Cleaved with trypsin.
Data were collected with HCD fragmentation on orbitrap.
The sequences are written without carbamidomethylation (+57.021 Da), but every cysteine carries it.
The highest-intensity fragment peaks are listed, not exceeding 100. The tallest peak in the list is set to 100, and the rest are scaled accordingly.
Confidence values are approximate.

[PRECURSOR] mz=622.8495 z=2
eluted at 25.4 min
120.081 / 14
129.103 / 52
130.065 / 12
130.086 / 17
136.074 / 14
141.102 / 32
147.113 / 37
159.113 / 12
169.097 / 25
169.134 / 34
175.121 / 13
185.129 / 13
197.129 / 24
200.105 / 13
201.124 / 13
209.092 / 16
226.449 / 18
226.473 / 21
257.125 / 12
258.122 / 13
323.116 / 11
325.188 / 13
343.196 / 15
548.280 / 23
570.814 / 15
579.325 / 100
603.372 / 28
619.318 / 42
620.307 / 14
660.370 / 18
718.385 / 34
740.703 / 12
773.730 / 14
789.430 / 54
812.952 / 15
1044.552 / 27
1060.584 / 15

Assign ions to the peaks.
175.12 y1; 548.28 y5; 619.32 y6; 718.39 y7; 789.43 y8; 1060.58 y11; 185.13 b2; 343.20 b4; 325.19 b4-H2O; 257.13 internal AGQ

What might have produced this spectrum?
LASALAVAGQSTR (firm, 99%)

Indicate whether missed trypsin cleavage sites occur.
Zero missed sites.

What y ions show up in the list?
y1, y5, y6, y7, y8 and y11.